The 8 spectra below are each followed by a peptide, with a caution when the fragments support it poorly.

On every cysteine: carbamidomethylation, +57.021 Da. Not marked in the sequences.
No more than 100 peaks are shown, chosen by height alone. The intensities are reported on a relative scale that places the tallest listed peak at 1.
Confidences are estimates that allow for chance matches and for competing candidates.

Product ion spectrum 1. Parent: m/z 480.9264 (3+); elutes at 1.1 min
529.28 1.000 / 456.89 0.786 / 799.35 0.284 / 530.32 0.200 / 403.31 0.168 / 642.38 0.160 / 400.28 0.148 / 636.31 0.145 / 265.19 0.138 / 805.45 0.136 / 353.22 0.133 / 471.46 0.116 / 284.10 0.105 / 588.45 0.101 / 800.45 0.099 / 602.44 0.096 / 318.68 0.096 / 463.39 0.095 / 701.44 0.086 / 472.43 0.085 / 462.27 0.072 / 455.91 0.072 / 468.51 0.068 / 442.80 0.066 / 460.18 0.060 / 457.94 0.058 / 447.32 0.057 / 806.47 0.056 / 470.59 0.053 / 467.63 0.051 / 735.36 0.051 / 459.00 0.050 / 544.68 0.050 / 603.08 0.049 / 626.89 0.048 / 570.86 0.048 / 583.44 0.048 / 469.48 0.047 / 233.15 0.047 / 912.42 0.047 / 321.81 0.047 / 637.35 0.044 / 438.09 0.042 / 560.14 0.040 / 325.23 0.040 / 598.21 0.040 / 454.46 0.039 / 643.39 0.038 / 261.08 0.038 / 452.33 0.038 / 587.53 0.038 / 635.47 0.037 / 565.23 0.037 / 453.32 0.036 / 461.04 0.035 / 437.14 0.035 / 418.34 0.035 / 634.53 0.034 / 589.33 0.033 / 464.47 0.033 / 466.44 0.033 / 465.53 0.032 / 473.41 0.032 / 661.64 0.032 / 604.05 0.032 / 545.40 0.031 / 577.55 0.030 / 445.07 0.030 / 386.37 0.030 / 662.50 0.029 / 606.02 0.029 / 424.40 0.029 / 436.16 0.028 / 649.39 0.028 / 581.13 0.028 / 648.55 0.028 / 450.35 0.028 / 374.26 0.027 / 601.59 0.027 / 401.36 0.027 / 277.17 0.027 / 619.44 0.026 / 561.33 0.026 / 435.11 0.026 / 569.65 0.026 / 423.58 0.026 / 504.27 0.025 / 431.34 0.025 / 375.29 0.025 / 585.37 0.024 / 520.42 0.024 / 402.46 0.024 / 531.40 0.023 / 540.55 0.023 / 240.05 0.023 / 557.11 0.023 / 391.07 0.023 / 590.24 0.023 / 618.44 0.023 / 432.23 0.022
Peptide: (+26)-GGVIPGEYIPAVDK
Chance of being right: 85%
Modified residues: an acetaldehyde adduct on the N-terminus; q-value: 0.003
Labelled peaks: 529.28 = y5; 456.89 = b9++; 799.35 = b8; 530.32 = y5 isotope; 403.31 = y7++; 642.38 = y6; 400.28 = b8++; 636.31 = b7; 265.19 = y5++; 805.45 = y7; 353.22 = b4; 800.45 = b8 isotope; 318.68 = b7++; 806.47 = y7 isotope; 912.42 = b9; 637.35 = b7 isotope; 643.39 = y6 isotope; 450.35 = b5; 240.05 = b3

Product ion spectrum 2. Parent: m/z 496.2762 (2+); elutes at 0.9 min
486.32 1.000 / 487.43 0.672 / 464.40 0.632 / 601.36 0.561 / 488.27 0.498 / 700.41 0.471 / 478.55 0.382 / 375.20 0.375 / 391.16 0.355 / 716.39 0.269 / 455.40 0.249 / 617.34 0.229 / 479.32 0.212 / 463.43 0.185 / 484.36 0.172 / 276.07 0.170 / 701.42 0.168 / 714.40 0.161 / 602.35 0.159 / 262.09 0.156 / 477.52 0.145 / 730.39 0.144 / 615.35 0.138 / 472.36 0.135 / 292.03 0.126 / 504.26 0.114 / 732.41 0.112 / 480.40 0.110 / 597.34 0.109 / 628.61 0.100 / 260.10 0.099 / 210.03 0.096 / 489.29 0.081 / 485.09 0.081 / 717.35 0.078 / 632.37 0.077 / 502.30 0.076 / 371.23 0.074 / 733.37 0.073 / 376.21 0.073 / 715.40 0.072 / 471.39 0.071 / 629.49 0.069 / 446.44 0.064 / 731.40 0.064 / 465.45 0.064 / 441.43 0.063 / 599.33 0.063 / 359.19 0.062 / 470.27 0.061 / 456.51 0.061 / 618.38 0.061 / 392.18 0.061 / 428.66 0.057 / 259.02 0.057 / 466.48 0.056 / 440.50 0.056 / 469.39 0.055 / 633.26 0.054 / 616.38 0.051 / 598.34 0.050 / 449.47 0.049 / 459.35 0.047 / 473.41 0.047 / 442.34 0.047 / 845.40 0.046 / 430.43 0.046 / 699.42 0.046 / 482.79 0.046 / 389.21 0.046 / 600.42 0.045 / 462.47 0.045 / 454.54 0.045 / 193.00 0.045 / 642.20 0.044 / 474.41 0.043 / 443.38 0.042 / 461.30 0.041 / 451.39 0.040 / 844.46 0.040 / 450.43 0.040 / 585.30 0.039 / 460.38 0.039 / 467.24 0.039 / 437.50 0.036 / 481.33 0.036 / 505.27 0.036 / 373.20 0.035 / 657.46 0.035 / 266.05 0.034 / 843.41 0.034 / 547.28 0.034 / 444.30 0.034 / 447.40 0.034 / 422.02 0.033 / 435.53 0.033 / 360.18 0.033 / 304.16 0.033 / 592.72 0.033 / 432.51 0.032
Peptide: not identified

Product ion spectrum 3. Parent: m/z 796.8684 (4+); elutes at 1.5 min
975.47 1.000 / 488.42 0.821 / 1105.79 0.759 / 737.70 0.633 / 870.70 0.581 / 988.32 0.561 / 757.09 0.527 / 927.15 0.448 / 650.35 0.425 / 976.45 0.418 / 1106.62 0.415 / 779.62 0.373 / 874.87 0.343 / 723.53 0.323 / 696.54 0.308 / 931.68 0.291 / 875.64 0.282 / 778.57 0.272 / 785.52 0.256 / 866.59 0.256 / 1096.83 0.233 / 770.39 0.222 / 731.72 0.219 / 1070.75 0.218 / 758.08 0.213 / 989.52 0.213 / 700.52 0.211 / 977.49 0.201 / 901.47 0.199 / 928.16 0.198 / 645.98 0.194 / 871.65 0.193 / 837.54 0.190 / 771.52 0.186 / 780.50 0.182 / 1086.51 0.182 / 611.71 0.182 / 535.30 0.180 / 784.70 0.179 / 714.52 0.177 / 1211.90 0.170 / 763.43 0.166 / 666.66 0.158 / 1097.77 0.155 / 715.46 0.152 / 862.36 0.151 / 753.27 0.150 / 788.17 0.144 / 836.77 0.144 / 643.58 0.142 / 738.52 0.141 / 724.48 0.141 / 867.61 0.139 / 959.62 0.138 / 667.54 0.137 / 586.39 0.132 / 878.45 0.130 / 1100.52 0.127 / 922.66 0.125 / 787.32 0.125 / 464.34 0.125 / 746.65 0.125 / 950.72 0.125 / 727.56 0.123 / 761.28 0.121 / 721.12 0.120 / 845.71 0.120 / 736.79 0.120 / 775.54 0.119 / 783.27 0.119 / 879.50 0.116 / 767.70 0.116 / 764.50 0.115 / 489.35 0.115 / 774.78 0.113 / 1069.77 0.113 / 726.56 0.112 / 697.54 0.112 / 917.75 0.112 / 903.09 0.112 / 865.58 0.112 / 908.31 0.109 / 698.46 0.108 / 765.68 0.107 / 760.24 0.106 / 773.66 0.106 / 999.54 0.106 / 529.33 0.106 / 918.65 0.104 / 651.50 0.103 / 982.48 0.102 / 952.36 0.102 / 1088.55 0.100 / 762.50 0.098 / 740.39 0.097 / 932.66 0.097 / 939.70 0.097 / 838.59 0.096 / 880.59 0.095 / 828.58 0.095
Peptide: NFFDHVDIPAENINLLN(deam)GNAPDIDAECR
Chance of being right: 75%
Close rivals: NFFDHVDIPAENINLLNGN(deam)APDIDAECR (15%)
These differ only in where the modification sits.
Labelled peaks (best match): 975.47 = y8; 488.42 = y8++; 1105.79 = b20++; 870.70 = b15++; 988.32 = b8; 757.09 = b13++; 927.15 = b16++; 650.35 = y5; 976.45 = y8 isotope; 779.62 = y14++; 723.53 = y13++; 535.30 = y4; 1211.90 = b22++; 763.43 = y6; 878.45 = y7; 464.34 = y3; 950.72 = y17++; 760.24 = b6; 651.50 = y5 isotope

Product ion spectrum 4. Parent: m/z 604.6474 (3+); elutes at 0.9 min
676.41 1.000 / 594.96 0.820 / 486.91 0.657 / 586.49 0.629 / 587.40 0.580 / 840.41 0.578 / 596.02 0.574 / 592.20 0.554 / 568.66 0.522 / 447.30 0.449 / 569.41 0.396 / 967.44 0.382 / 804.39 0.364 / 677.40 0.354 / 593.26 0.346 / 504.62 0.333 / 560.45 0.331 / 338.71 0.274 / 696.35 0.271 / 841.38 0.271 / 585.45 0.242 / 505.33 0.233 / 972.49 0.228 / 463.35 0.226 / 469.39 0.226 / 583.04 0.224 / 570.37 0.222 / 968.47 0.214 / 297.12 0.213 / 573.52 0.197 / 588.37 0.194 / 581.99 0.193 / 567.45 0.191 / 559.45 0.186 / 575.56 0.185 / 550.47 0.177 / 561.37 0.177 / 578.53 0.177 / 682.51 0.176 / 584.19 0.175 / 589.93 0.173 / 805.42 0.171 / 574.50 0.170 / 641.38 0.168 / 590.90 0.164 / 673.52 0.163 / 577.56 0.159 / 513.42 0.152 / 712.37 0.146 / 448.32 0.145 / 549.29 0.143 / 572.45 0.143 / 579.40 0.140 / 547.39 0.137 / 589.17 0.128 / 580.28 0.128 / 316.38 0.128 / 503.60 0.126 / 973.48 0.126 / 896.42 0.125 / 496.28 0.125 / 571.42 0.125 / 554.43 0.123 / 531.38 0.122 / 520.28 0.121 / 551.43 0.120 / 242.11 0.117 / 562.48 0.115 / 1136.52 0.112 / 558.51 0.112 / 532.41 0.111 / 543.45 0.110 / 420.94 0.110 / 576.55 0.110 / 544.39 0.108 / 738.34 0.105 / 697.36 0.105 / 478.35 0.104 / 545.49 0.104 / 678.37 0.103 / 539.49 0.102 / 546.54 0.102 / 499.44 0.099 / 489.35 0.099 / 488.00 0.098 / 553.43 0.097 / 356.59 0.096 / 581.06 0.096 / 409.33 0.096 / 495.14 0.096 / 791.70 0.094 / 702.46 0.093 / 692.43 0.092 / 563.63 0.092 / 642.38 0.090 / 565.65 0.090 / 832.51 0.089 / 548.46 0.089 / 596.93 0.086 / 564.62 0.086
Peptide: (ac)-KDNVAAAQPAQPGLFSR
Chance of being right: 40%
Labelled peaks: 676.41 = y6; 486.91 = y9++; 586.49 = y11++; 840.41 = b8; 568.66 = b11++; 804.39 = y7; 677.40 = y6 isotope; 504.62 = b10++; 841.38 = b8 isotope; 972.49 = y9; 469.39 = b9++; 805.42 = y7 isotope; 641.38 = b6; 712.37 = b7; 973.48 = y9 isotope; 1136.52 = b11; 420.94 = b8++; 409.33 = y3; 702.46 = b14++; 642.38 = b6 isotope

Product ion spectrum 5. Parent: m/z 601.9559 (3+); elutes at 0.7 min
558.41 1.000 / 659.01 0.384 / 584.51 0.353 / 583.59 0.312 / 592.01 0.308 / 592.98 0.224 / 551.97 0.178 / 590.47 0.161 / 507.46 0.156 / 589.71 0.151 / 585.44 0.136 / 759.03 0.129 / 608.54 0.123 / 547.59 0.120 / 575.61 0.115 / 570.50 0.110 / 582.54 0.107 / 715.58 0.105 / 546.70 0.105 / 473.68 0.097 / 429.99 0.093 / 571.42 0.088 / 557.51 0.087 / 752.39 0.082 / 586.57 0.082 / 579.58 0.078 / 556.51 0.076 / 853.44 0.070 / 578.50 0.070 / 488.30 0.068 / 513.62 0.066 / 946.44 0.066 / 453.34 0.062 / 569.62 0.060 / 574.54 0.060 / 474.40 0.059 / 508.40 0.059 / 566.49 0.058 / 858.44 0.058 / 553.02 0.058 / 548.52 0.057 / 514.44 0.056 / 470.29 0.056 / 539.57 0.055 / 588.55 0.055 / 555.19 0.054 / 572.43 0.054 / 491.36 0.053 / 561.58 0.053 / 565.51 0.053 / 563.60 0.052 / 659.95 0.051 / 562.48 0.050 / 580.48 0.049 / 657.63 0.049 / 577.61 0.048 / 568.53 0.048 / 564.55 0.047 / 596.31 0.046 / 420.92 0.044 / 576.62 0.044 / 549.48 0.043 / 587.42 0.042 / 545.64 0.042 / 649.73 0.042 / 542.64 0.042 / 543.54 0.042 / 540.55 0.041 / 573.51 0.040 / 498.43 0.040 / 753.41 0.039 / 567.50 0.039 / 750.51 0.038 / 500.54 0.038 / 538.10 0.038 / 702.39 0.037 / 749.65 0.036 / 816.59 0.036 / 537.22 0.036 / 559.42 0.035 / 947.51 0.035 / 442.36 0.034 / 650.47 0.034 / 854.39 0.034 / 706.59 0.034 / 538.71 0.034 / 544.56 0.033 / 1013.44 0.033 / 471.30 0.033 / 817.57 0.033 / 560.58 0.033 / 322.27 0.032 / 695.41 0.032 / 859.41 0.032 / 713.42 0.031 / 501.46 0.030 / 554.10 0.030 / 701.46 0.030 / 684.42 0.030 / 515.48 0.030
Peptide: N(deam)GDSLTLRPEGTAGCVR
Chance of being right: 95%
Modified residues: deamidation on N1; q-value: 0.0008
Labelled peaks: 659.01 = y12++; 551.97 = y10++; 759.03 = y14++; 608.54 = y11++; 715.58 = y13++; 473.68 = y9++; 429.99 = b8++; 488.30 = b5; 946.44 = y9; 858.44 = b8; 947.51 = y9 isotope; 859.41 = b8 isotope

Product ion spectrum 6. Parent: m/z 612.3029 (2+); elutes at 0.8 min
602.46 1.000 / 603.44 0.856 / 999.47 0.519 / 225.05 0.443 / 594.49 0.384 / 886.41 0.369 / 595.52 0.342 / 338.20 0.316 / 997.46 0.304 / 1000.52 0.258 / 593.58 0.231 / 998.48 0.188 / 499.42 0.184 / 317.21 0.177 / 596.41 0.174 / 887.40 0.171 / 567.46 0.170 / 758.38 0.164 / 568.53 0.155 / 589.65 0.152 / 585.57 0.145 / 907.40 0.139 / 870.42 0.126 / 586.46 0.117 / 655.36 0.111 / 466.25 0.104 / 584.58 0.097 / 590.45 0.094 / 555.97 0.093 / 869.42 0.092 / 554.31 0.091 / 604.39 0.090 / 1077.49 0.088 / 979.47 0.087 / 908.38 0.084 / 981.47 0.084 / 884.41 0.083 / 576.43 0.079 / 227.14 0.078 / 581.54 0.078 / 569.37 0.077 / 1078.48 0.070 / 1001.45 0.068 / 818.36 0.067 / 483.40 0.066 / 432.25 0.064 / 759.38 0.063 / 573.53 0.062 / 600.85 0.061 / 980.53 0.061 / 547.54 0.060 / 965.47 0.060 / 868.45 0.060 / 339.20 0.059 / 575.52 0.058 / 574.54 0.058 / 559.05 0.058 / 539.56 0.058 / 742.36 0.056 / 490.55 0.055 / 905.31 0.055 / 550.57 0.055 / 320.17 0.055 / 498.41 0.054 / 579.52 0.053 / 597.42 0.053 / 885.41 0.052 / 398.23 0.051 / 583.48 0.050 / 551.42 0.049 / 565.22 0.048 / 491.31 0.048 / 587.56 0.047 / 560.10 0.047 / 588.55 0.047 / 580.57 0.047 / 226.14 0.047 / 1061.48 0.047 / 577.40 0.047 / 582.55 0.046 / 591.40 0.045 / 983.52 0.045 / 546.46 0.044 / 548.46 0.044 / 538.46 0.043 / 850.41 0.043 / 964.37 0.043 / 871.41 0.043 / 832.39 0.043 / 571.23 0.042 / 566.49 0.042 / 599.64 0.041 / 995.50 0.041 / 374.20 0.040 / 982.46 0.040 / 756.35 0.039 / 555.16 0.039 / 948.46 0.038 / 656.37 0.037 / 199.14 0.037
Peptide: unknown

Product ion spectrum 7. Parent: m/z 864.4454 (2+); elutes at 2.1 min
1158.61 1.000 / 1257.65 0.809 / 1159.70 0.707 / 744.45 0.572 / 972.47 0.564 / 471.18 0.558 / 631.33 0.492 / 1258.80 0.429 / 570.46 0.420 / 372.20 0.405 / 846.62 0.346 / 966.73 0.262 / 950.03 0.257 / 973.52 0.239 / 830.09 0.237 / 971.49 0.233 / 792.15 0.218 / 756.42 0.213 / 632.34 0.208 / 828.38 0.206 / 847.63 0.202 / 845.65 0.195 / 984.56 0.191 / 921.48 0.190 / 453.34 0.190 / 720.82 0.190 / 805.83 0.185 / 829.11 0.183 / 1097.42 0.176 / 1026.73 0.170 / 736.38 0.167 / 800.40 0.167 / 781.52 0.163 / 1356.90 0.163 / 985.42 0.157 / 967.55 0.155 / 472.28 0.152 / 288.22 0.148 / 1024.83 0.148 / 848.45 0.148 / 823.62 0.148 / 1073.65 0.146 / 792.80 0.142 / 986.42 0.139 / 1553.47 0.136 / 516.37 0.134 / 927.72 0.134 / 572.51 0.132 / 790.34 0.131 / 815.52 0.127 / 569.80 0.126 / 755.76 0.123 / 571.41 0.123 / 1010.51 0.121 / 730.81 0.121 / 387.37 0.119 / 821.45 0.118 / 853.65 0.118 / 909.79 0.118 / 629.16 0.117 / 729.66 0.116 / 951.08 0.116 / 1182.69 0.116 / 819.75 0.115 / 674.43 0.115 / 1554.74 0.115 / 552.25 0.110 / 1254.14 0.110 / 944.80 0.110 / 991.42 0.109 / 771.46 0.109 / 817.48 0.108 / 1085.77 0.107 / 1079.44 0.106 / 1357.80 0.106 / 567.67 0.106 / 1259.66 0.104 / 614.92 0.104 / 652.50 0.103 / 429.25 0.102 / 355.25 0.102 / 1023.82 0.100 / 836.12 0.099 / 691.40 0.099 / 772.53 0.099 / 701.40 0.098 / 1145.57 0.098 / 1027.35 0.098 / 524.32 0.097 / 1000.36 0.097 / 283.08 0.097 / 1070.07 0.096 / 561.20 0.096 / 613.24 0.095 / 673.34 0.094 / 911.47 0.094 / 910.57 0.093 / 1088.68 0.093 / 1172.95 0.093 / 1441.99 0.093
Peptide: (ac)-EEAVVWDILDEVIR
Chance of being right: 85%
Modified residues: acetylation on the N-terminus; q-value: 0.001
Labelled peaks: 1158.61 = y9; 1257.65 = y10; 1159.70 = y9 isotope; 744.45 = y6; 972.47 = y8; 471.18 = b4; 631.33 = y5; 1258.80 = y10 isotope; 570.46 = b5; 372.20 = b3; 973.52 = y8 isotope; 756.42 = b6; 632.34 = y5 isotope; 984.56 = b8; 1356.90 = y11; 472.28 = b4 isotope; 288.22 = y2; 516.37 = y4; 571.41 = b5 isotope; 387.37 = y3; 552.25 = b5-H2O; 1357.80 = y11 isotope; 429.25 = y7++; 283.08 = b2-H2O

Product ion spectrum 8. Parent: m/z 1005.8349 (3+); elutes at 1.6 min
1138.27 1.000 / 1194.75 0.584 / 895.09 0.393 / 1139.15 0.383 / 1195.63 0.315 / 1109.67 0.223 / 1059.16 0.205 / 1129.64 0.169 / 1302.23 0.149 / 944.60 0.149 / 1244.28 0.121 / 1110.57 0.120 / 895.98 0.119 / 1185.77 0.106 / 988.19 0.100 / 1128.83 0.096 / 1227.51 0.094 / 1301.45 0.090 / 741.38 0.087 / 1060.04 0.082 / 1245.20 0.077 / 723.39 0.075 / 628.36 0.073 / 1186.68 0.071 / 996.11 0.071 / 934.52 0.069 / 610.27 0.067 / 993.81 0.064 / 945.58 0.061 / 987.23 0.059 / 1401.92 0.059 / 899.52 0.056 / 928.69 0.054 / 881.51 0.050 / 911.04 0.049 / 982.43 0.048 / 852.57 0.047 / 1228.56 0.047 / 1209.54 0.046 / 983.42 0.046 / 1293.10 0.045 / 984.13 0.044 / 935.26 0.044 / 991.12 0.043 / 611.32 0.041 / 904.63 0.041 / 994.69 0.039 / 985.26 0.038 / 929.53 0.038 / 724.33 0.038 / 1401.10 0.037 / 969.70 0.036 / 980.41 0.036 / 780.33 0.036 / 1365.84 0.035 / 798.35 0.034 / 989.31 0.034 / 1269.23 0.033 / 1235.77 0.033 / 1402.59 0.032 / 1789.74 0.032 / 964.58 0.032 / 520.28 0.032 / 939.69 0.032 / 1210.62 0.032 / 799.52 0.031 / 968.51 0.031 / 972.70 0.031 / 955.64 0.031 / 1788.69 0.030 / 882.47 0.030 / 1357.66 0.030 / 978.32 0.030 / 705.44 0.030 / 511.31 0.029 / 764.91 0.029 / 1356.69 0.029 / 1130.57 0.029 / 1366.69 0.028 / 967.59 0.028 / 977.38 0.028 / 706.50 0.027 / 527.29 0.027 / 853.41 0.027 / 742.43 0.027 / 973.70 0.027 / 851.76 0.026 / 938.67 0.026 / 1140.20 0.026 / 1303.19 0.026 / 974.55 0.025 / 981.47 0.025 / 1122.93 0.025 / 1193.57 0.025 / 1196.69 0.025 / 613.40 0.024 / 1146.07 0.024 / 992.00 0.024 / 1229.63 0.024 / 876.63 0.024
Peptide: not identified

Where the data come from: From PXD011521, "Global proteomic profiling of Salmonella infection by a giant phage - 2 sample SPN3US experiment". enzyme=trypsin. The peptides were measured on LTQ Orbitrap Velos. Fragment masses are of low resolution, good to about 0.5 m/z.